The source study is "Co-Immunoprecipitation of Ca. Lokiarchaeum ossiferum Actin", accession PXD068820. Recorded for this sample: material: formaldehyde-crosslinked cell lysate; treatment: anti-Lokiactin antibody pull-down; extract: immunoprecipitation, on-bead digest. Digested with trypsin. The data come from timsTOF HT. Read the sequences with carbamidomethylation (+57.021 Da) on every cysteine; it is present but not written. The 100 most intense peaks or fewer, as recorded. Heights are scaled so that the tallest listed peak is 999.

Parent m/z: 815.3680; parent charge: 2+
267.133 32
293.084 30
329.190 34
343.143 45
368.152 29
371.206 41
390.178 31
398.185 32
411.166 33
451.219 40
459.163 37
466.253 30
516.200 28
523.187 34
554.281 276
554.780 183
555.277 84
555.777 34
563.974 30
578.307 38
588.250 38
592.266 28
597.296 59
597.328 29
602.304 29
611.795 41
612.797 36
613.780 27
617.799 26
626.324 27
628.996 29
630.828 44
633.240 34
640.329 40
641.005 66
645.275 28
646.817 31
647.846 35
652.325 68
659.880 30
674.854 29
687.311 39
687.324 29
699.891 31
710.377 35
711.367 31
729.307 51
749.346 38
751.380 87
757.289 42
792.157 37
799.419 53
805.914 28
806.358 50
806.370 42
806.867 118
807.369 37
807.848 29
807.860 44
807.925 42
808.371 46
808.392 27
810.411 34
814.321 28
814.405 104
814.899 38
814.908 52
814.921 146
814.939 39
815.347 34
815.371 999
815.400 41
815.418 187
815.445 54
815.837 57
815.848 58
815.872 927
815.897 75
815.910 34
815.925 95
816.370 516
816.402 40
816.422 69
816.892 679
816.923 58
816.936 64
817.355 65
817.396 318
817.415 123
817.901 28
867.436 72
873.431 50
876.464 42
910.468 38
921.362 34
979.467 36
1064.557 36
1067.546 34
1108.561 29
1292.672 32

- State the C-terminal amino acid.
  Arginine, symbol R.

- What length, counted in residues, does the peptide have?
  13 residues long.

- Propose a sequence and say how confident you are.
  EMFDPHYIMHPGR
Conf.: firm, 99%
Alternatives: none

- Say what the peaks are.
  815.371 → precursor(2+)
554.281 → y9(2+)
554.780 → y9(2+)+i
806.867 → precursor-NH3(2+)
555.277 → y9(2+)+2i
597.296 → y5
729.307 → a6
806.358 → precursor-H2O(2+)
873.431 → y7
757.289 → b6
611.795 → y10(2+)
807.369 → precursor-NH3(2+)+i
710.377 → y6
329.190 → y3
523.187 → b4
555.777 → y9(2+)+3i
398.185 → int PHY
466.253 → y4

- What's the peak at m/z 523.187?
  m/z 523.187 is labelled b4, which refers to the first 4 residues (EMFD), charge 1+.

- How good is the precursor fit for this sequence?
  Referenced to the computed m/z of 815.3687, the error is -0.8 ppm.